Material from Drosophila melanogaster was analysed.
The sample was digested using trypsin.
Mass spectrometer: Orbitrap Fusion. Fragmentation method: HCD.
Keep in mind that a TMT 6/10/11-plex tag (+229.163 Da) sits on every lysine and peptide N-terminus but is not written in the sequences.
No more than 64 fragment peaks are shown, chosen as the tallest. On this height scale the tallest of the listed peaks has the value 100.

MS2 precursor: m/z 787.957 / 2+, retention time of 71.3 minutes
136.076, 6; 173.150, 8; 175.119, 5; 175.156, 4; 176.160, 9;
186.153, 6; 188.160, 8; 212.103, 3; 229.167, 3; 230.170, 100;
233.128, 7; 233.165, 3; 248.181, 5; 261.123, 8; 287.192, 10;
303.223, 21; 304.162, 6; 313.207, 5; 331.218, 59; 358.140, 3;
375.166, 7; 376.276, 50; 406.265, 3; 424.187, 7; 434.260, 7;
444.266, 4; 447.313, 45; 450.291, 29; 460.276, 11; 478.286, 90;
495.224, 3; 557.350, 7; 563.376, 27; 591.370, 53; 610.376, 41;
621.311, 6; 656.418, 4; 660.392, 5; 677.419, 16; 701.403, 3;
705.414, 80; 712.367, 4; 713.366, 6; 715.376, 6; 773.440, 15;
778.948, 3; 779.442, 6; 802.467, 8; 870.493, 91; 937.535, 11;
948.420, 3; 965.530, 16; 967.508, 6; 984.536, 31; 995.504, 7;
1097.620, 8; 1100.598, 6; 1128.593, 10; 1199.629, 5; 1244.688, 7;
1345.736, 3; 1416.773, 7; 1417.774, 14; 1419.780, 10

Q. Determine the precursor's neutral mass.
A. The calculation (m/z − 1.00728) × 2 returns 1573.899 Da.

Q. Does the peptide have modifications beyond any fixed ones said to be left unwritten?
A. No, none to report.

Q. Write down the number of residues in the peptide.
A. The peptide has 9 residues.

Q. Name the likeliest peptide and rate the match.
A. TFINPYYAK (confidence 99%)

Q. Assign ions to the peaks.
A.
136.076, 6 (imm(Y)); 173.150, 8 (?); 175.119, 5 (?); 175.156, 4 (?); 176.160, 9 (?);
186.153, 6 (?); 188.160, 8 (?); 212.103, 3 (int. NP); 229.167, 3 (?); 230.170, 100 (tag ion);
233.128, 7 (int. PY-CO); 233.165, 3 (?); 248.181, 5 (?); 261.123, 8 (int. PY); 287.192, 10 (?);
303.223, 21 (a_1); 304.162, 6 (?); 313.207, 5 (?); 331.218, 59 (b_1); 358.140, 3 (?);
375.166, 7 (int. NPY); 376.276, 50 (y_1); 406.265, 3 (?); 424.187, 7 (int. PYY); 434.260, 7 (?);
444.266, 4 (?); 447.313, 45 (y_2); 450.291, 29 (a_2); 460.276, 11 (b_2-H2O); 478.286, 90 (b_2);
495.224, 3 (int. PYYA); 557.350, 7 (?); 563.376, 27 (a_3); 591.370, 53 (b_3); 610.376, 41 (y_3);
621.311, 6 (?); 656.418, 4 (?); 660.392, 5 (?); 677.419, 16 (a_4); 701.403, 3 (?);
705.414, 80 (b_4); 712.367, 4 (?); 713.366, 6 (?); 715.376, 6 (?); 773.440, 15 (y_4);
778.948, 3 (precursor-H2O²⁺); 779.442, 6 (precursor-NH3²⁺); 802.467, 8 (b_5); 870.493, 91 (y_5); 937.535, 11 (a_6);
948.420, 3 (?); 965.530, 16 (b_6); 967.508, 6 (y_6-NH3); 984.536, 31 (y_6); 995.504, 7 (?);
1097.620, 8 (y_7); 1100.598, 6 (a_7); 1128.593, 10 (b_7); 1199.629, 5 (b_8); 1244.688, 7 (y_8);
1345.736, 3 (?); 1416.773, 7 (?); 1417.774, 14 (?); 1419.780, 10 (?)

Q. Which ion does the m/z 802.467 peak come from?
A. The signal at m/z 802.467 is annotated b_5: the first 5 residues (TFINP), charge 1+.

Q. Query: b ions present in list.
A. b1, b2, b3, b4, b5, b6, b7 and b8.

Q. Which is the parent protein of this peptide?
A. FI19804p1 (CG10550-RB, I0E2K0), residues 421 to 429; it is shared, with other genes numbering 1.